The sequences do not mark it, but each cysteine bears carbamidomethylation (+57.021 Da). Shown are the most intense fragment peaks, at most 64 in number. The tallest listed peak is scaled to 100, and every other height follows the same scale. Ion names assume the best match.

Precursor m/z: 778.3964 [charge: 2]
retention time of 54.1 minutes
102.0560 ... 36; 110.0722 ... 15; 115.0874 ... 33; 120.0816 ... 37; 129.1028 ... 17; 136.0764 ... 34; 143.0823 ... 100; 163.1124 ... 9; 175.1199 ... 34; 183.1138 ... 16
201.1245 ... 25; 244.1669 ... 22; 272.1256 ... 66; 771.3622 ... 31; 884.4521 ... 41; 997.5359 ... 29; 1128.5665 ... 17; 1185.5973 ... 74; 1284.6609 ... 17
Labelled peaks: immonium E 102.0560, a2 115.0874, immonium F 120.0816, b2 143.0823, y1 175.1199, b3 272.1256, y6 771.3622, y7 884.4521, y8 997.5359, y9 1128.5665, y10 1185.5973, y11 1284.6609
Proposed peptide: AAEVGMLLNFMGFR, 99%
Molecular formula: C70H110N18O18S2
Precursor mass error: +6.1 ppm
Matched intensity: 79%
Bond coverage: 8 of 13
Protein match: Angiotensinogen (AGT, F6W4R2)
Protein positions: 119-132
Observed mass: 1554.778 Da

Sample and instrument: Biological source: Equus caballus. enzyme=trypsin. Mass spectrometer: Q Exactive.